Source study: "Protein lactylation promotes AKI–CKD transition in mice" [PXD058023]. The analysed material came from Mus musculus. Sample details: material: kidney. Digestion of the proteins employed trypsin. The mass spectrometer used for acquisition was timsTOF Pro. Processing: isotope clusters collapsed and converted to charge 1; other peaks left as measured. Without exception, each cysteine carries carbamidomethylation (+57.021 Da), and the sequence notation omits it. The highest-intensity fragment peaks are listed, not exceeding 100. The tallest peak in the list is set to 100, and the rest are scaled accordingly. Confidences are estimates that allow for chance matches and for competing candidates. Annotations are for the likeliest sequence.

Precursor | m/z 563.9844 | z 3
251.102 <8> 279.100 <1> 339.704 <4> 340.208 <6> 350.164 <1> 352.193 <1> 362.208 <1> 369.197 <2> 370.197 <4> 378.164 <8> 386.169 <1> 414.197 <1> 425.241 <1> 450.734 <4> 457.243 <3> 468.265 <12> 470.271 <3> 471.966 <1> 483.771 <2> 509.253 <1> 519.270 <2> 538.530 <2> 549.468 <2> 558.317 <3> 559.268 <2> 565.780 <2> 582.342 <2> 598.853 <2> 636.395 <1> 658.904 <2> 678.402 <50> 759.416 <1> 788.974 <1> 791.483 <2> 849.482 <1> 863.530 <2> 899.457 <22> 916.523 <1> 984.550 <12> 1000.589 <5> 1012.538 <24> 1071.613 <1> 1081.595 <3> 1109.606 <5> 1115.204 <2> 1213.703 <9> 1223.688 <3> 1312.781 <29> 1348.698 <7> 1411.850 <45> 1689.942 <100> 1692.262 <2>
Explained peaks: 251.102 [a2]; 279.100 [b2]; 339.704 [y6²⁺]; 352.193 [int. K(hib)H]; 362.208 [int. YVV]; 369.197 [y3]; 378.164 [b3]; 468.265 [y4]; 598.853 [y10-NH3²⁺]; 678.402 [y6]; 791.483 [y7]; 899.457 [b7]; 984.550 [a8]; 1012.538 [b8]; 1081.595 [a9]; 1109.606 [b9]; 1213.703 [y10]; 1312.781 [y11]; 1411.850 [y12]; 1689.942 [precursor]
Best hit: DYVVK(hib)HALPLVGHR [likely]